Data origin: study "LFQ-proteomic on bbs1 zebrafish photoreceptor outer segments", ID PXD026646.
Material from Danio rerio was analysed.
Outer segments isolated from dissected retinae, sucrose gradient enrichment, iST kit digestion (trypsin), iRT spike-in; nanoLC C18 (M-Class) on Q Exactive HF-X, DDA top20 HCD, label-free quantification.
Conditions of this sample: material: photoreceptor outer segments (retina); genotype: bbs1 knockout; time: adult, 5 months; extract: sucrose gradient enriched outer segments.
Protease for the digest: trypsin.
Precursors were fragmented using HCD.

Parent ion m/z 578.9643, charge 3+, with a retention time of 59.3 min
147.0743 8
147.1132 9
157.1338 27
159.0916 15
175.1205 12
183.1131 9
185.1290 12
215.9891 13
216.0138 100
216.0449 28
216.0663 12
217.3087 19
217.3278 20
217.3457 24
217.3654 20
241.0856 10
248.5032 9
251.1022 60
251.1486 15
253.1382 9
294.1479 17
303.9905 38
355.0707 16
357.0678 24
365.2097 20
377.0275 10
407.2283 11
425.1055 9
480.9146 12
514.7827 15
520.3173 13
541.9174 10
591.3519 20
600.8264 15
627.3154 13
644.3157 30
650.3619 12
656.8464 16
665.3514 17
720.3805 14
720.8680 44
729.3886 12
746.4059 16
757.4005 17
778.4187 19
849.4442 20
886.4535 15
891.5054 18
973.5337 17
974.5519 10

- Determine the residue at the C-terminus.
  Residue: lysine (K).

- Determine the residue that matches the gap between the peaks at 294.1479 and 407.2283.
  The interval measures 113.0804 and matches leucine or isoleucine (L/I), residue mass 113.0841.

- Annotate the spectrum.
  147.1132 (y1); 294.1479 (y2); 407.2283 (y3); 520.3173 (y4); 591.3519 (y5); 849.4442 (y7); 644.3157 (b5); 757.4005 (b6); 886.4535 (b7)

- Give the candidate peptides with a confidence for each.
    MLRENLEEEAILM[+15.9949]K (prob. 99%)